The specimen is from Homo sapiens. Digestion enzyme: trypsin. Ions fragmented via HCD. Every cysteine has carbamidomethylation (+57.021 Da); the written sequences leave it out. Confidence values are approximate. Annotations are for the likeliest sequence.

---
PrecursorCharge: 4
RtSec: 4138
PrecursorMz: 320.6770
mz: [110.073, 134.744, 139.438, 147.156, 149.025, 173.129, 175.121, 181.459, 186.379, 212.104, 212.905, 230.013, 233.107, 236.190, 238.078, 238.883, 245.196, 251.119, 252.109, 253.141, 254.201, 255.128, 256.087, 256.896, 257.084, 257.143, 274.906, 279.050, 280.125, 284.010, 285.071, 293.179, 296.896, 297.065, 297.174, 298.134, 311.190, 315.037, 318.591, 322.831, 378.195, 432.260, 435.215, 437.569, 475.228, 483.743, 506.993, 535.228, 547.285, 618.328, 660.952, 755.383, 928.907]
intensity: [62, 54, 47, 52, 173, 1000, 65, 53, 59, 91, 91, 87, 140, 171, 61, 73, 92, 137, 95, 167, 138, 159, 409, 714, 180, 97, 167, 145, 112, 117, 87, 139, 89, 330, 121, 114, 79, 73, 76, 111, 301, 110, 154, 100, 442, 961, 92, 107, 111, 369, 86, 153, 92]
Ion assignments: 110.073 is H immonium | 173.129 is a2 | 175.121 is y1 | 212.104 is PN internal | 252.109 is NH internal | 322.831 is y8^3+ | 378.195 is y6^2+ | 432.260 is y3 | 435.215 is y7^2+ | 475.228 is y8-NH3^2+ | 483.743 is y8^2+ | 535.228 is PNHAD internal | 547.285 is y4 | 618.328 is y5 | 755.383 is y6
Proposed peptides:
- SIIPNHADKER - 0.99
Chemical formula: C54H90N18O18 | Monoisotopic mass: 1278.6680 Da | Precursor mass error: +8.5 ppm | Intensity explained: 44% | Bonds covered: 7 of 10 | Species: Homo sapiens